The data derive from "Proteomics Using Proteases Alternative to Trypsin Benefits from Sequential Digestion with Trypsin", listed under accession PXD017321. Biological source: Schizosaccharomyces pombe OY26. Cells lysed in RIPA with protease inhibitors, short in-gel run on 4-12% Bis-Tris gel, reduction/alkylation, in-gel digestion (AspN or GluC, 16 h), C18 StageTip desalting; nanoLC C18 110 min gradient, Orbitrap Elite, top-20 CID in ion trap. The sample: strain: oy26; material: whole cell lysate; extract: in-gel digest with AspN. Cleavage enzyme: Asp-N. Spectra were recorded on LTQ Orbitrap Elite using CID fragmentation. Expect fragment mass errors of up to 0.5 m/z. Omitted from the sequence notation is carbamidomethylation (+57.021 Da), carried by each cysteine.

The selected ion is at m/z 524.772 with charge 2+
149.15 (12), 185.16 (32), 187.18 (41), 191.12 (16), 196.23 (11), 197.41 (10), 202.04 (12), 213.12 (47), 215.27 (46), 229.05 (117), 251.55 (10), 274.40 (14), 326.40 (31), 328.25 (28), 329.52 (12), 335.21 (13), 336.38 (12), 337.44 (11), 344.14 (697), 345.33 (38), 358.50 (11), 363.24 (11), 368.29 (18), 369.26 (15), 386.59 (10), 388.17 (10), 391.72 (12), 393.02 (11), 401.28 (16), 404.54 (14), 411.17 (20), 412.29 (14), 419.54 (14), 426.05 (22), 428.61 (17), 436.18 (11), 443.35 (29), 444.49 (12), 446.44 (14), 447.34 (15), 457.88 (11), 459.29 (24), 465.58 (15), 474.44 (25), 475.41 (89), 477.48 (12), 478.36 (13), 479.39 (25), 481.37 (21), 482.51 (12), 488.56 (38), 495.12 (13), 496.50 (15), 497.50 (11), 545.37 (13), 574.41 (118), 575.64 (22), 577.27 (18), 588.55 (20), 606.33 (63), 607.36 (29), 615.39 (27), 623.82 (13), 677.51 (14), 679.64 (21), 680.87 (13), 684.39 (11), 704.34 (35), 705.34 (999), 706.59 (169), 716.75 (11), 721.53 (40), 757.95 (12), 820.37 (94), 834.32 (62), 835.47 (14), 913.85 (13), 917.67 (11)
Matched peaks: y2 +PI at 229.05; y3 +D at 344.14; y4 +V at 443.35; y5 +M at 574.41; y6 +F at 721.53; y7 +L at 834.32; b2 +DV at 215.27; b3 +L at 328.25; b4 +F at 475.41; b5 +M at 606.33; b6 +V at 705.34; b7 +D at 820.37; a2 at 187.18; y4 13C at 444.49; b5 13C at 607.36; y7 13C at 835.47
Sequence: DVLFMVDPI (0.99)
Formula: C49H77N9O14S
Monoisotopic mass: 1047.5311 Da
Intensity explained: 68%
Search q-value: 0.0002
Source protein: Heat shock protein 90 homolog (swo1, P41887)
Location: 492-500
Observed mass: 1047.529 Da
Order not fixed by the main ion series: D1-V2, P8-I9